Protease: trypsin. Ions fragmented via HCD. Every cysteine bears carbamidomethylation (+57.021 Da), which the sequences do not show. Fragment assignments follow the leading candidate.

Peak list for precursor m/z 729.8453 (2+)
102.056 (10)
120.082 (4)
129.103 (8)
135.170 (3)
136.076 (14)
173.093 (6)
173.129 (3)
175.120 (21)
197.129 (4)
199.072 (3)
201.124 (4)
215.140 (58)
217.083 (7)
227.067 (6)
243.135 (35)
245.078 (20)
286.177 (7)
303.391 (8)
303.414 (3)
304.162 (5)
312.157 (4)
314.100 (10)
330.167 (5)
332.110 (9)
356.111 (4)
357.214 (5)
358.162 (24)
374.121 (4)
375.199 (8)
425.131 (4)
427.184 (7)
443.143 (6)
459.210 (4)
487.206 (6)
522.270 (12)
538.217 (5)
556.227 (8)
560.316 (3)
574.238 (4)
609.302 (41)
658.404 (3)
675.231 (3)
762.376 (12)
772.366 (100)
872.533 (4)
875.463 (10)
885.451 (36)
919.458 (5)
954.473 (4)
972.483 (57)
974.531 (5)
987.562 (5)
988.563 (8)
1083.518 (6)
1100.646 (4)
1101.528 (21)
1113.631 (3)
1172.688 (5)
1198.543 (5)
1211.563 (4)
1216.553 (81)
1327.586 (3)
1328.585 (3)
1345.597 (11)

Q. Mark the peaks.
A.
175.120 → y1+ +R
304.162 → y2+ +E
375.199 → y3+ +A
522.270 → y4+ +F
609.302 → y5+ +S
772.366 → y6+ +Y
885.451 → y7+ +I
972.483 → y8+ +S
1101.528 → y9+ +E
1216.553 → y10+ +D
1345.597 → y11+ +E
243.135 → b2+ +LE
358.162 → b3+ +D
487.206 → b4+ +E
574.238 → b5+ +S
954.473 → y8-H2O+
1083.518 → y9-H2O+
1198.543 → y10-H2O+
1327.586 → y11-H2O+
556.227 → b5-H2O+
215.140 → a2+
330.167 → a3+
459.210 → a4+
173.129 → int(SI-CO)
199.072 → int(ES-H2O)
201.124 → int(SI)
217.083 → int(ES)
227.067 → int(ED-H2O)
245.078 → int(ED)
314.100 → int(DES-H2O)
332.110 → int(DES)
356.111 → int(EDE-H2O)
374.121 → int(EDE)
102.056 → imm. E
120.082 → imm. F
136.076 → imm. Y
1328.585 → y11-H2O+ iso1

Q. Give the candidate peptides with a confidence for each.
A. LEDESIYSFAER
Posterior probability: 0.99
Other candidates: none

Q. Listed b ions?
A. b2, b3, b4 and b5.